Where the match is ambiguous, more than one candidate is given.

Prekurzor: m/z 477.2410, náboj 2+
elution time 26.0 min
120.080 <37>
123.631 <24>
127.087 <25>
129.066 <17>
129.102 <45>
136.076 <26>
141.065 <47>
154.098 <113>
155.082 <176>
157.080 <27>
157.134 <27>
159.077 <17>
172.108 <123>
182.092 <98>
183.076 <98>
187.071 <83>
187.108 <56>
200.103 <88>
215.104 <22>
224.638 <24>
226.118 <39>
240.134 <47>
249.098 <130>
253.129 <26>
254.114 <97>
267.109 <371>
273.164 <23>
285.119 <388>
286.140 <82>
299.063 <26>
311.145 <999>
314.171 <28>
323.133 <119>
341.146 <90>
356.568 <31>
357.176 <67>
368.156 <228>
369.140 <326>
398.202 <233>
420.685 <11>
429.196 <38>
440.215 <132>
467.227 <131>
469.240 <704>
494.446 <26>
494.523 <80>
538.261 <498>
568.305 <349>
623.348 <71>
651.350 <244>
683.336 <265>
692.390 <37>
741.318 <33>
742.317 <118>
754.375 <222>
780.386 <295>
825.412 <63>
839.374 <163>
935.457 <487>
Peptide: QAADVAIEH (99%)
Modifications: none; Monoisotopic mass: 952.4614 Da; Error: +6.3 ppm; Intensity explained: 62%; Source protein: Vacuolar protein sorting-associated protein 16 homolog (VPS16, Q9H269); Precursor neutral mass: 952.467 Da
Fragment matches:
y4 469.240
b6-H2O 538.261
y2 285.119
y2-H2O 267.109
y5 568.305
b4-NH3 369.140
b8-H2O 780.386
y6 683.336
b7-H2O 651.350
y3 398.202
b4-H2O 368.156
y7 754.375
b5-H2O 467.227
a2 172.108
b2-H2O 182.092
b2-NH3 183.076
b3-NH3 254.114
b2 200.103
internal AD 187.071
internal ADV 286.140
internal AADV 357.176
y8 825.412
internal DV-CO 187.108
y4-H2O²⁺ 226.118
internal AIE 314.171
b3-H2O 253.129
internal DV 215.104
internal AD-CO 159.077

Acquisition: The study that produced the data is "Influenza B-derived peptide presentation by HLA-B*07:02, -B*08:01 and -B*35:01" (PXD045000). The sample was sourced from Homo sapiens. Conditions of this sample: strain: C1R.B*35:01; material: B-lymphoblastoid cells; genotype: transfected with HLA-B*35:01; treatment: uninfected; extract: HLA class I peptides immunopurified with W6/32 antibody; fraction: pool 7. Digestion protocol: none (no protease). MS instrument: Q Exactive.